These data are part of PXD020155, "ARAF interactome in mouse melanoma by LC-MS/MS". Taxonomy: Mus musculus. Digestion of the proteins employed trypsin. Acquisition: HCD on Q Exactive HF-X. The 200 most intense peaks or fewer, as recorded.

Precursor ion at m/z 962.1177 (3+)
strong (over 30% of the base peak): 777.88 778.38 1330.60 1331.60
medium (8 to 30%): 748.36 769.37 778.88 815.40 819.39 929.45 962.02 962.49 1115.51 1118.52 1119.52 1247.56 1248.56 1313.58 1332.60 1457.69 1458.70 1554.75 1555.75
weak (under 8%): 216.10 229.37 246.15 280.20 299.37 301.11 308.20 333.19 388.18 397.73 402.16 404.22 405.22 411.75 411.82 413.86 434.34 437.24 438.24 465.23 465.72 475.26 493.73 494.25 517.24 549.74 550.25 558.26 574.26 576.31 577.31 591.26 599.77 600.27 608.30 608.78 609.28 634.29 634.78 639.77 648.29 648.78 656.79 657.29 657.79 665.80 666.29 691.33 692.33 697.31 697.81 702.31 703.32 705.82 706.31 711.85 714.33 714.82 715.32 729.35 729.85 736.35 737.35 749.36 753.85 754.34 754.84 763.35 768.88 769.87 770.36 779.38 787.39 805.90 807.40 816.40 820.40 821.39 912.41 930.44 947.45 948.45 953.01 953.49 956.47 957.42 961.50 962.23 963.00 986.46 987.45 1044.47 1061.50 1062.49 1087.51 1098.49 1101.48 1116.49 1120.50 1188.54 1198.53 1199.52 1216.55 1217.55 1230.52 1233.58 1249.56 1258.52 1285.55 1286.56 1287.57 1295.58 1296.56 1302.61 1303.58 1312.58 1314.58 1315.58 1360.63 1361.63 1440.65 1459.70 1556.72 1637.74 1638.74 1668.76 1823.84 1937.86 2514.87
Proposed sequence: SGRSEGQLNGETNPPIEGNQAGDTAASAR (prob. 99%)
Modified residues: none; Mass error: -1.1 ppm; Bond coverage: 23 of 28; From protein: Protein SON (Son, Q9QX47); Protein positions: 26-54; Precursor neutral mass: 2883.331 Da; Peptide ends: one end was not made by the enzyme; Residues the ladder does not order: S1-E5, A28-R29
Matched peaks: int(TN) 216.10, y2 246.15, int(NGE) 301.11, int(PPI) 308.20, y3 333.19, int(SEGQ) 402.16, y4 404.22, int(PPIE) 437.24, int(PPIE) M+1 438.24, b9^2+ 465.23, y10-NH3^2+ 465.72, y5 475.26, b10^2+ 493.73, b5 517.24, b11-NH3^2+ 549.74, b11-NH3^2+ M+1 550.25, b11^2+ 558.26, b6 574.26, y6 576.31, y6 M+1 577.31, b12-H2O^2+ 599.77, int(PPIEGN) 608.30, b12^2+ 608.78, b12^2+ M+1 609.28, b13-H2O^2+ 656.79, b13-NH3^2+ 657.29, b13-NH3^2+ M+1 657.79, b13^2+ 665.80, b13^2+ M+1 666.29, y7 691.33, y7 M+1 692.33, b7 702.31, b14-NH3^2+ 705.82, b14^2+ 714.33, b14^2+ M+1 714.82, y15^2+ 729.35, y15^2+ M+1 729.85, y8 748.36, y8 M+1 749.36, b15-H2O^2+ 753.85, b15-NH3^2+ 754.34, b15-NH3^2+ M+1 754.84, y16-H2O^2+ 768.88, y16-NH3^2+ 769.37, y16-NH3^2+ M+1 769.87, y16-NH3^2+ M+2 770.36, y16^2+ 777.88, y16^2+ M+1 778.38, y16^2+ M+2 778.88, y16^2+ M+3 779.38, b8 815.40, b8 M+1 816.40, y9 819.39, y9 M+1 820.40, y9 M+2 821.39, b18^2+ 912.41, b9 929.45, y10 947.45, y10 M+1 948.45, b10 986.46, y11-NH3 1044.47, y11 1061.50, a11 1087.51, b11-NH3 1098.49, y12-NH3 1101.48, b11 1115.51, y12 1118.52, y12 M+1 1119.52, b12-H2O 1198.53, b12-NH3 1199.52, b12 1216.55, b12 M+1 1217.55, y13-NH3 1230.52, y13 1247.56, y13 M+1 1248.56, y13 M+2 1249.56, b13-H2O 1312.58, b13-NH3 1313.58, b13-NH3 M+1 1314.58, b13-NH3 M+2 1315.58, b13 1330.60, b13 M+1 1331.60, b13 M+2 1332.60, y14 1360.63, y14 M+1 1361.63, y15-NH3 1440.65, y15 1457.69, y15 M+1 1458.70, y15 M+2 1459.70, y16 1554.75, y16 M+1 1555.75, y17 1668.76, b18 1823.84, b19 1937.86